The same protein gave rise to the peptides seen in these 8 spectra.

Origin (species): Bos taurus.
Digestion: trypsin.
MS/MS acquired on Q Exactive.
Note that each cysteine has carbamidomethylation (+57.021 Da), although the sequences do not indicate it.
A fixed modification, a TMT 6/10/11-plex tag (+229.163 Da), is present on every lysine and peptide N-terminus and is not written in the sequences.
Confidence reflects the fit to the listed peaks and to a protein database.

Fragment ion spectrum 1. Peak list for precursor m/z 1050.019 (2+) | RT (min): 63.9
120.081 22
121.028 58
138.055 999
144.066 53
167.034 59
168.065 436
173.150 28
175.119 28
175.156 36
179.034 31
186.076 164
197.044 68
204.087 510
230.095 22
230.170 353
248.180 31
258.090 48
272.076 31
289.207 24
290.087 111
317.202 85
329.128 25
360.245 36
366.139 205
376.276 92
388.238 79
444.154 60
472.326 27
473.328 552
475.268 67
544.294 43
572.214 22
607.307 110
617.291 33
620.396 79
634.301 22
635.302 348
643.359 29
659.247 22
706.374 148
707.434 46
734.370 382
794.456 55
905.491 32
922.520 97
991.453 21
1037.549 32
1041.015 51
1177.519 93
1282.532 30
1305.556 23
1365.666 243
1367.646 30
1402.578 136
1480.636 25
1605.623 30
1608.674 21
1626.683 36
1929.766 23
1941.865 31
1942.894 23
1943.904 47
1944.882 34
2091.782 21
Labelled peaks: y1 +K 376.276, y2 +P 473.328, y3 +F 620.396, y4 +S 707.434, y5 +S 794.456, y6 +Q 922.520, y7 +D 1037.549, y10 +PCA 1365.666, b1 +S 317.202, b2 +A 388.238, b3 +S 475.268, b4 +C 635.302, b5 +V 734.370, b7 +PC 991.453, b9 +AD 1177.519, y6-NH3 905.491, b4-H2O 617.291, a1 289.207, a2 360.245, a4 607.307, a5 706.374, precursor-H2O++ 1041.015, int. PCA 329.128, int. PCAD 444.154, int. PCADQ 572.214, int. PCADQS 659.247, Imm-F 120.081, tag ion 230.170
Peptide call: SASCVPCADQSSFPK
Assignment confidence: very strong

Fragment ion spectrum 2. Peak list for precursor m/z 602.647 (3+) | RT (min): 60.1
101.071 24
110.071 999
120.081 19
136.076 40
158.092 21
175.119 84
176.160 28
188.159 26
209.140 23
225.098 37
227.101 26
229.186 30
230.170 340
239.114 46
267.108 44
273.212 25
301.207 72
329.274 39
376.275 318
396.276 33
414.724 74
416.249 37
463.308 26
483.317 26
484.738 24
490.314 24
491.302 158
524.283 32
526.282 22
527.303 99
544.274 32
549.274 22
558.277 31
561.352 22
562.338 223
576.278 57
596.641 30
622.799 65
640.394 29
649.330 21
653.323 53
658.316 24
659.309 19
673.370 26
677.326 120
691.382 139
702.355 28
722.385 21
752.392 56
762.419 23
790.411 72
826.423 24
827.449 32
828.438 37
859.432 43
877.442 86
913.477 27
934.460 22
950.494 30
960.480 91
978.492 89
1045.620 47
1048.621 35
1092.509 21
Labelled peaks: y1 +K 376.275, y2 +N[+0.9840] 491.302, y3 +A 562.338, y4 +E 691.382, y5 +H 828.438, y5++ 414.724, b1 +W 416.249, b2 +C 576.278, b3 +T 677.326, b4 +I 790.411, b5 +S 877.442, b6 +T 978.492, b7++ +H 558.277, b8++ +E 622.799, b9++ +A 658.316, y4-H2O 673.370, b3-H2O 659.309, b5-H2O 859.432, b6-H2O 960.480, b7-H2O++ 549.274, a3 649.330, a4 762.419, a6 950.494, precursor-H2O+++ 596.641, int. TH 239.114, int. HE 267.108, Imm-H 110.071, tag ion 230.170
Peptide call: WCTISTHEAN[+0.9840]K
Assignment confidence: very strong

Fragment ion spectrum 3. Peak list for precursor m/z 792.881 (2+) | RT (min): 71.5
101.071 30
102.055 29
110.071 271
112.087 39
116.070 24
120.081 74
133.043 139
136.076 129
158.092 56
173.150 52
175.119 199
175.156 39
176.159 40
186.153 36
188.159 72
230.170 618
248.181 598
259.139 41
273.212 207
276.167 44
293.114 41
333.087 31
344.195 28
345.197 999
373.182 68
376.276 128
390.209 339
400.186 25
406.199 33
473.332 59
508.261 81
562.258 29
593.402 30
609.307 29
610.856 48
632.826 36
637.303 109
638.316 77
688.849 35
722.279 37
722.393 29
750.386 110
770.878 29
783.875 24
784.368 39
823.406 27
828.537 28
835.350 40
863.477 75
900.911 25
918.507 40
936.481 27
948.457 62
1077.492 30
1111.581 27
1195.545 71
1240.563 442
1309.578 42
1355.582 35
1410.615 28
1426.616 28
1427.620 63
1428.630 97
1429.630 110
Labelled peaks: y1 +R 175.119, y2 +T 276.167, y3 +N 390.209, y5 +GD 562.258, y8 +LLC 948.457, y9 +E 1077.492, y10 +Y 1240.563, b1 +N[+0.9840] 345.197, b2 +Y 508.261, b3 +E 637.303, b4 +L 750.386, b5 +L 863.477, b8 +CGD 1195.545, y1-NH3 158.092, y2-NH3 259.139, y3-NH3 373.182, a3 609.307, a4 722.393, precursor-H2O++ 783.875, precursor-NH3++ 784.368, int. YE 293.114, int. CGD 333.087, int. YEL 406.199, Imm-E 102.055, Imm-R-NH3 112.087, Imm-C(cam) 133.043, Imm-Y 136.076, tag ion 230.170
Peptide call: N[+0.9840]YELLCGDNTR
Assignment confidence: very strong

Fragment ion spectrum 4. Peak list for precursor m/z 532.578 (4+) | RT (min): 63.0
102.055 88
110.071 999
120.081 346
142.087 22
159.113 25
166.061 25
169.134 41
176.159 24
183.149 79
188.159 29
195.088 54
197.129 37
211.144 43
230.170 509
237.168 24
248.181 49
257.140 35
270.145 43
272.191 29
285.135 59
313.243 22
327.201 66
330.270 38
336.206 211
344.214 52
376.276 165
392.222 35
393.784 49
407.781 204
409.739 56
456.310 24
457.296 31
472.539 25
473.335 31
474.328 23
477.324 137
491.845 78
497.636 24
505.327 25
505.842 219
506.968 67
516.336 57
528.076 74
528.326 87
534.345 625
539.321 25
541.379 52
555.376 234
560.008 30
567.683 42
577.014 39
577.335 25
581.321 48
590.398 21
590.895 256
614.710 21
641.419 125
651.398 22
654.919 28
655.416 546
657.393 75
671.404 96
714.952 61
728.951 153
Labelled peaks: y1 +K 376.276, y2 +T 477.324, y3 +G 534.345, y4 +H 671.404, y4++ 336.206, y5++ +F 409.739, b1 +N 344.214, b2 +L 457.296, b3++ +K 407.781, b4++ +P 456.310, b5++ +V 505.842, b6++ +V 555.376, b7++ +A 590.895, b8++ +E 655.416, b9++ +F 728.951, y3-H2O 516.336, y4-H2O++ 327.201, precursor-H2O++++ 528.076, precursor-NH3++++ 528.326, int. PV-CO 169.134, int. HG 195.088, int. PV 197.129, int. FH-CO 257.140, int. FH 285.135, Imm-E 102.055, Imm-H 110.071, Imm-F 120.081, tag ion 230.170
Peptide call: NLKPVVAEFHGTK
Assignment confidence: very strong

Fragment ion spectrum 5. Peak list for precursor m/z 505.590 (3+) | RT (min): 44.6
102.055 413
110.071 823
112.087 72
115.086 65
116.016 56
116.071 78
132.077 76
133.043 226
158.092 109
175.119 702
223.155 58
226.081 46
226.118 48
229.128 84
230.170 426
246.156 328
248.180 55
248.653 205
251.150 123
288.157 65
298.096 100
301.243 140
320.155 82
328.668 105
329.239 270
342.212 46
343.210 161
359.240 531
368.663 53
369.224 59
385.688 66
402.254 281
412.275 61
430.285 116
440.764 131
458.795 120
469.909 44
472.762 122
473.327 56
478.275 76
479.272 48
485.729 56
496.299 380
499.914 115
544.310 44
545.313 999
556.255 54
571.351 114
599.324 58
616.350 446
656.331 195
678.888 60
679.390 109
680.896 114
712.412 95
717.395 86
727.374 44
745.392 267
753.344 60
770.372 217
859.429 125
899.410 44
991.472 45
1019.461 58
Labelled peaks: y1 +R 175.119, y2 +A 246.156, y3 +L 359.240, y4 +H 496.299, y4++ 248.653, y5 +C 656.331, y5++ 328.668, y6 +N 770.372, y6++ 385.688, y7 +E 899.410, y8++ +A 485.729, b1 +V 329.239, b2 +T 430.285, b3 +D 545.313, b4 +A 616.350, b5 +E 745.392, b6 +N 859.429, b7 +C 1019.461, y1-NH3 158.092, y2-NH3 229.128, y3-NH3 342.212, y4-NH3 479.272, y5-NH3++ 320.155, y6-NH3 753.344, b2-H2O 412.275, b5-H2O 727.374, a1 301.243, a5 717.395, a7 991.472, precursor-NH3+++ 499.914, int. HL-CO 223.155, int. HL 251.150, int. CH 298.096, Imm-E 102.055, Imm-H 110.071, Imm-R-NH3 112.087, Imm-C(cam) 133.043, tag ion 230.170
Peptide call: VTDAENCHLAR
Assignment confidence: very strong

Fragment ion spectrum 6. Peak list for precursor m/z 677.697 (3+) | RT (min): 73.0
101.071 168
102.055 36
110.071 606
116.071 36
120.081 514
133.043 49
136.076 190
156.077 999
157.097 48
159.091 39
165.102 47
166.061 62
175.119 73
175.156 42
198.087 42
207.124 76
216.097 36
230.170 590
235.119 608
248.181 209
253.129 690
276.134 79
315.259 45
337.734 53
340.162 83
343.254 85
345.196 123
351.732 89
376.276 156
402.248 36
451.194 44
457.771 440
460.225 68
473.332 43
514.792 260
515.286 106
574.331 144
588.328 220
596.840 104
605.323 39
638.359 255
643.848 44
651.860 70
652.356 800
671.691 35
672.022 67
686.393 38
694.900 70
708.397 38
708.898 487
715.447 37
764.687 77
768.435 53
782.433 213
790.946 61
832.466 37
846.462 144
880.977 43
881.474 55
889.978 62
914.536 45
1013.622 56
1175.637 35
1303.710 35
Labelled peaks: y1 +H 156.077, y2 +P 253.129, y3 +S 340.162, b1 +D 345.196, b2++ +K 351.732, b4 +PD 914.536, b4++ 457.771, b5++ +N 514.792, b6 +F 1175.637, b6++ 588.328, b7 +Q 1303.710, b7++ 652.356, b8++ +L 708.898, b9++ +F 782.433, b10++ +Q 846.462, b11++ +S 889.978, y2-H2O 235.119, y4-NH3 451.194, b7-NH3++ 643.848, b11-H2O++ 880.977, precursor-H2O+++ 671.691, precursor-NH3+++ 672.022, int. QS-H2O 198.087, int. QS 216.097, int. FQ 276.134, Imm-Q 101.071, Imm-H 110.071, Imm-F 120.081, tag ion 230.170, b11-H2O++ isotope 881.474
Peptide call: DKPDNFQLFQSPH
Assignment confidence: very strong

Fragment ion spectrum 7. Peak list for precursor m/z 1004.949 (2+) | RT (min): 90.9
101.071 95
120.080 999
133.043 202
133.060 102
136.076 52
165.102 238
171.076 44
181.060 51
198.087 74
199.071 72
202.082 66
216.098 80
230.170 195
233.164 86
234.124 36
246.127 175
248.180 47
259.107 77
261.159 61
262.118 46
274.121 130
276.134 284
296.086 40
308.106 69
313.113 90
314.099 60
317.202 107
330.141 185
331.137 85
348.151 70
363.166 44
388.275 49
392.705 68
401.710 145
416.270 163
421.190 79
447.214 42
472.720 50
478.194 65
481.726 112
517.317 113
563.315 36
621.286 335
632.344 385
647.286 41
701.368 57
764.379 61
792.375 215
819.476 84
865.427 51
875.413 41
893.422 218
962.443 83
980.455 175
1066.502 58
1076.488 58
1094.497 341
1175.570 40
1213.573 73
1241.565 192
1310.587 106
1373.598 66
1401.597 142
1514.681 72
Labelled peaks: y1 +N 133.060, y3 +QS 348.151, b1 +S 317.202, b2 +V 416.270, b3 +T 517.317, b4 +D 632.344, b5 +C 792.375, b6 +T 893.422, b7 +S 980.455, b8 +N 1094.497, b9 +F 1241.565, b10 +C 1401.597, b11 +L 1514.681, y2-H2O 202.082, y3-H2O 330.141, y4-NH3 478.194, b6-H2O 875.413, b7-H2O 962.443, b8-H2O 1076.488, a2 388.275, a5 764.379, a6 865.427, a8 1066.502, a9 1213.573, a10 1373.598, int. QS-H2O 198.087, int. QS 216.098, int. LF-CO 233.164, int. NF-CO 234.124, int. CL-CO 246.127, int. LF 261.159, int. NF 262.118, int. CL 274.121, int. FQ 276.134, int. FC 308.106, int. FQS 363.166, int. FCL 421.190, Imm-Q 101.071, Imm-F 120.080, Imm-C(cam) 133.043, tag ion 230.170
Peptide call: SVTDCTSNFCLFQSN
Assignment confidence: very strong

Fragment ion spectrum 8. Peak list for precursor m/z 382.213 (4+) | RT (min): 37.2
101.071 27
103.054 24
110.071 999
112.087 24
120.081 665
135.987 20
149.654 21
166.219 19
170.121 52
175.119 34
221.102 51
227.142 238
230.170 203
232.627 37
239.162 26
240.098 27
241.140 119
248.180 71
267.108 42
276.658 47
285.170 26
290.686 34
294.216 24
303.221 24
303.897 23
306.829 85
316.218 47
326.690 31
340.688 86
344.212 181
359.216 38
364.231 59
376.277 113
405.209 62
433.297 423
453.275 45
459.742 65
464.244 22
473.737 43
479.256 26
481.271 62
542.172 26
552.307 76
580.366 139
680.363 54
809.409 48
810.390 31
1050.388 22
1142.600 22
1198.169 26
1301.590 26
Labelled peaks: y1 +K 376.277, y2 +G 433.297, y3 +F 580.366, y3++ 290.686, y4++ +H 359.216, b1 +N 344.212, b2 +H 481.271, b2++ 241.140, b3 +A 552.307, b3++ 276.658, b4 +Q 680.363, b4++ 340.688, b5 +E 809.409, b5++ 405.209, b6++ +H 473.737, y6-NH3++ 479.256, b2-NH3 464.244, b2-NH3++ 232.627, a1 316.218, a2 453.275, int. EH 267.108, Imm-Q 101.071, Imm-H 110.071, Imm-F 120.081, tag ion 230.170
Peptide call: NHAQEHFGK
Assignment confidence: very strong

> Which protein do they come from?
Serotransferrin (TF, Q29443).

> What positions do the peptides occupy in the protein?
WCTISTHEANK (27-37), NLKPVVAEFHGTK (94-106), SASCVPCADQSSFPK (173-187), NYELLCGDNTR (245-255), NHAQEHFGK (291-299), DKPDNFQLFQSPH (300-312), VTDAENCHLAR (597-607), SVTDCTSNFCLFQSN (637-651).

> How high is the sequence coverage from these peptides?
The peptides cover 98 of the 704 residues, i.e. 14%.